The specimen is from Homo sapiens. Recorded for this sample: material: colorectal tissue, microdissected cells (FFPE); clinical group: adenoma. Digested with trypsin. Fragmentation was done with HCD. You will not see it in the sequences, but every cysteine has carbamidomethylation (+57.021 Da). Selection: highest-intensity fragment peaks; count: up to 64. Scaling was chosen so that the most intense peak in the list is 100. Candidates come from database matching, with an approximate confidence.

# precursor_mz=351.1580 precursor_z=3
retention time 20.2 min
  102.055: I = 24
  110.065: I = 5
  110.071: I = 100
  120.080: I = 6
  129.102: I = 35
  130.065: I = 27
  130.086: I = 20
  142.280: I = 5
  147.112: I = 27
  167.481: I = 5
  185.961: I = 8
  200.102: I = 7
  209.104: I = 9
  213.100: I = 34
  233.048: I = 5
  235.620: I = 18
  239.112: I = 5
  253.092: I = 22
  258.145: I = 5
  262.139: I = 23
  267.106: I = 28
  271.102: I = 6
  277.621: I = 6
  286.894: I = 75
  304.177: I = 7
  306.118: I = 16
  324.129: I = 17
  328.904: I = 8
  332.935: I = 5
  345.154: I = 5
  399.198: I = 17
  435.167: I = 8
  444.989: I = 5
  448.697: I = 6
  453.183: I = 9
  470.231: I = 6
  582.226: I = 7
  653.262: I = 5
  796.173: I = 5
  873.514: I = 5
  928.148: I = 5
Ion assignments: imm E 102.055, imm H 110.071, y1-18 129.102, y1-17 130.086, y1 147.112, y3^2 200.102, internal AH 209.104, y4^2 235.620, a2 239.112, internal HN(deam) 253.092, y2 262.139, b2 267.106, internal AHN(deam) 324.129, precursor-18^3 345.154, y3 399.198, y7-18^2 448.697, b3 453.183, y4 470.231, b4 582.226, b5 653.262
Best match: HEWEAHN(deam)K
Conf.: 99%
PTMs: deamidation on N7
Molecular formula: C46H62N14O15
Monoisotopic mass: 1050.4519 Da
Mass error: +0.2 ppm
Cleavages seen: 6 of 7
Residues whose order the peaks leave open: H1-E2